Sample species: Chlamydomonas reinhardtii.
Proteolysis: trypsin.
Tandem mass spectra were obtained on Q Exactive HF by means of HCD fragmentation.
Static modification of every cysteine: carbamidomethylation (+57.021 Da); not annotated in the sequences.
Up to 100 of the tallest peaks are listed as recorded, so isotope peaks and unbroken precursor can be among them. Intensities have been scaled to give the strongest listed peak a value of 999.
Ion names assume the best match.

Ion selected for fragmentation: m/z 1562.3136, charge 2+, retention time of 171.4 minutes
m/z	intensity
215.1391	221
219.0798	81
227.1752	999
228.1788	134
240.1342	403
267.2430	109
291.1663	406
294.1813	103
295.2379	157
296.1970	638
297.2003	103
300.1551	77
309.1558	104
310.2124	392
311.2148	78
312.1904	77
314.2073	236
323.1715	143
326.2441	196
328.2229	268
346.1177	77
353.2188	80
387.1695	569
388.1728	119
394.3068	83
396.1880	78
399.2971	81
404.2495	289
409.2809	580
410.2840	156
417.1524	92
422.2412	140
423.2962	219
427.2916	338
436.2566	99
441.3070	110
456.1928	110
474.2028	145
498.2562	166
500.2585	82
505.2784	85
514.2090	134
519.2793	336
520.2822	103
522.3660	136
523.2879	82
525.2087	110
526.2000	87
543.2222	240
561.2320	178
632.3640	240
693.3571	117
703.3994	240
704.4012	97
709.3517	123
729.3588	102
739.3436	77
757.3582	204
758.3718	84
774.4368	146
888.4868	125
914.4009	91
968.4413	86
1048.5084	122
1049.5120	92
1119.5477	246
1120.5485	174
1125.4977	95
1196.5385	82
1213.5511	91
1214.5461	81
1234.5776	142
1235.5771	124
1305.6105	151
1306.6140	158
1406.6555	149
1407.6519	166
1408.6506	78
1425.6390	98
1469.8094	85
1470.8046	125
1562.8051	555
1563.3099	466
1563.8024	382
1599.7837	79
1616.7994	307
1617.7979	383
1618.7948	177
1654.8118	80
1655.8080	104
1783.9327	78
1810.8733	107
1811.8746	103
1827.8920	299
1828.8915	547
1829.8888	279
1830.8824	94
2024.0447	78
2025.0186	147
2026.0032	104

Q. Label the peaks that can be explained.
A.
291.1663: y3 +SGK
404.2495: y4 +L
519.2793: y5 +D
632.3640: y6 +L
703.3994: y7 +A
774.4368: y8 +A
888.4868: y9 +N
1048.5084: y10 +C
1119.5477: y11 +A
1234.5776: y12 +D
1305.6105: y13 +A
1406.6555: y14 +T
1616.7994: y16 +PL
1827.8920: y18 +PN
227.1752: b2 +LL
326.2441: b3 +V
427.2916: b4 +T
1599.7837: y16-NH3
1810.8733: y18-NH3
409.2809: b4-H2O
522.3660: b5-H2O
399.2971: a4
240.1342: PAA internal
294.1813: PVP internal
296.1970: LVT-H2O internal
300.1551: ALD internal
309.1558: PNP internal
312.1904: TLP internal
314.2073: LVT internal
346.1177: ACN internal
353.2188: LPAA internal
387.1695: PAAM[Oxidation] internal
417.1524: ACNA internal
422.2412: PNPL internal
474.2028: PAAM[Oxidation]S internal
498.2562: PLTAD internal
505.2784: PVPNP internal
523.2879: PNPLT internal
561.2320: PAAM[Oxidation]SS internal
228.1788: b2 M+1
297.2003: LVT-H2O internal M+1
388.1728: PAAM[Oxidation] internal M+1
410.2840: b4-H2O M+1
520.2822: y5 M+1
704.4012: y7 M+1
1049.5120: y10 M+1
1120.5485: y11 M+1
1235.5771: y12 M+1
1306.6140: y13 M+1
1407.6519: y14 M+1
1408.6506: y14 M+2
1617.7979: y16 M+1
1618.7948: y16 M+2
1811.8746: y18-NH3 M+1
1828.8915: y18 M+1
1829.8888: y18 M+2
1830.8824: y18 M+3

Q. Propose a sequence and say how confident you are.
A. {"LLVTLPAAM[Oxidation]SSPVPNPLTADACNAALDLSGK": "firm, 99%"}

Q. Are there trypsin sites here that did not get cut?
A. Count: 0.